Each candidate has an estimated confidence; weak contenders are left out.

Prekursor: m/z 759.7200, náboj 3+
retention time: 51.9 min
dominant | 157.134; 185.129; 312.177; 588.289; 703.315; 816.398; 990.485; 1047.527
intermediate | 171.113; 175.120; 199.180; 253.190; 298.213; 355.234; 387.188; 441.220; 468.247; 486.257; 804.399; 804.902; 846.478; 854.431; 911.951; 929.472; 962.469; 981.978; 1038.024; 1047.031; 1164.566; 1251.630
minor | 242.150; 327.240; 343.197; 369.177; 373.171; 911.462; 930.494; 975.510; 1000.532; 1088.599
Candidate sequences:
1. AIIGTDVLQDHNAILDFEHR (fairly high)
Monoisotopic mass: 2276.1549 Da
Precursor error: -7.4 ppm
Cleavages seen: 14 of 19
Species: Homo sapiens
Order taken from the database: A1-I2, D6-V7, L8-D10, H11-N12
Annotated peaks: {"y1": 175.120, "y2": 312.177, "y3": 441.220, "y4": 588.289, "y5": 703.315, "y6": 816.398, "y7": 929.472, "y8": 1000.532, "y10": 1251.630, "y13²⁺": 804.399, "y15²⁺": 911.462, "y17²⁺": 990.485, "y18²⁺": 1047.031, "b2": 185.129, "b3": 298.213, "b4": 355.234, "y17-NH3²⁺": 981.978, "y18-H2O²⁺": 1038.024, "a2": 157.134, "a4": 327.240, "int. IG": 171.113, "int. LQ": 242.150, "int. GTDV": 373.171, "int. IGTD": 387.188, "y13²⁺ isotope": 804.902, "y18²⁺ isotope": 1047.527}

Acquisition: Species of origin: Homo sapiens. Frag. method: HCD.